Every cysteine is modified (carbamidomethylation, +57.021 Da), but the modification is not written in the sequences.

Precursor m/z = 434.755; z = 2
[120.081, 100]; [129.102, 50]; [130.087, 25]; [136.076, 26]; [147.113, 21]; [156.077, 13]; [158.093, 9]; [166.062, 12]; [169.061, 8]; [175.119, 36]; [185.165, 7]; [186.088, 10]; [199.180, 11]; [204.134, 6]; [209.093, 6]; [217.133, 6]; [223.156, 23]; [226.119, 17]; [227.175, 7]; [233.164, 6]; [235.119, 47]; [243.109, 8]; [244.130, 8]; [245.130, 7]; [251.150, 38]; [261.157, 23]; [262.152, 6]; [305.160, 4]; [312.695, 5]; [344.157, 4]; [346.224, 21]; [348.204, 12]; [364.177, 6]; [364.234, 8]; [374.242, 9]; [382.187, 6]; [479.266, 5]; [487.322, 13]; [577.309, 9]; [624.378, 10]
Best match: FPHLINK (confidence 98%)
Modifications: none; Elemental formula: C42H65N11O9; Calculated monoisotopic mass: 867.4967 Da; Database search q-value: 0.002; Organism: Proteus mirabilis; Observed mass: 867.495 Da; Residues whose order the peaks leave open: F1-P2
Peak annotations:
* 147.113 = y1+
* 261.157 = y2+
* 374.242 = y3+
* 487.322 = y4+
* 624.378 = y5+
* 312.695 = y5++
* 245.130 = b2+
* 382.187 = b3+
* 129.102 = y1-H2O+
* 130.087 = y1-NH3+
* 244.130 = y2-NH3+
* 364.177 = b3-H2O+
* 217.133 = a2+
* 348.204 = internal PHL
* 364.234 = internal HLI
* 120.081 = F immonium

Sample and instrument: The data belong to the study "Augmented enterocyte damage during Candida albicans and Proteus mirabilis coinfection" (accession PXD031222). Organisms in this study: Candida albicans and Proteus mirabilis HI4320. Sample conditions: strain: HI4320; medium: KBM cell culture medium; treatment: none (unconditioned medium); time: 5 h. Protein digestion was performed with trypsin. Note that the instrument was Q Exactive HF.